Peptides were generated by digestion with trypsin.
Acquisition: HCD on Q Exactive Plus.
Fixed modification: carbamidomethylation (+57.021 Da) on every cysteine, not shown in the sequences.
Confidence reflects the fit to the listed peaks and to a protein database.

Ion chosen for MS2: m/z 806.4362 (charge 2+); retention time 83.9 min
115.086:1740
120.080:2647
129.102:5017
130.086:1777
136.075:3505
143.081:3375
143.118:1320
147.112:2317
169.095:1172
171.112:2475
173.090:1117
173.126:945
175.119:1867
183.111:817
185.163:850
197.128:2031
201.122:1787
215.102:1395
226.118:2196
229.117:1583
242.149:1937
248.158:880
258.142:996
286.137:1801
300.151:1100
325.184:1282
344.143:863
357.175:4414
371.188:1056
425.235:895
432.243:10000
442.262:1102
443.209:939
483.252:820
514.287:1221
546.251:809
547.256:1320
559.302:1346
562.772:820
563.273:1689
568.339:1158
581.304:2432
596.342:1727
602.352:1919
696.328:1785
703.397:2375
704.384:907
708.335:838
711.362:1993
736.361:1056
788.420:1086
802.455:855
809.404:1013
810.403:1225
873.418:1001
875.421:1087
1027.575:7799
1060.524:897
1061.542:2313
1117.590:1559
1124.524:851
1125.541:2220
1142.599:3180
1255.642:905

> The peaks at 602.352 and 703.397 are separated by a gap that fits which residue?
The match is threonine (T): gap 101.045, residue mass 101.048.

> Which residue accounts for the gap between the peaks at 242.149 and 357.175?
Taking the difference yields 115.026, in agreement with aspartate (D), residue mass 115.027.

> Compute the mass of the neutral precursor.
1610.858 Da = 2 × (m/z − 1.00728).

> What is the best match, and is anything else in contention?
1. AAVDIDPQVTGIPSTK, probability 0.99

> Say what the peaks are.
y1 = 147.112, y2 = 248.158, y4 = 432.243, y6 = 602.352, y7 = 703.397, y10 = 1027.575, y10^2 = 514.287, y11 = 1142.599, b2 = 143.081, b3 = 242.149, b4 = 357.175, b8 = 810.403, y1-H2O = 129.102, y1-NH3 = 130.086, a2 = 115.086, internal-VTG = 258.142, internal-AVD = 286.137, internal-PQV = 325.184, internal-DID = 344.143, internal-VDID = 443.209, internal-PQVTG = 483.252, internal-PQVTGI = 596.342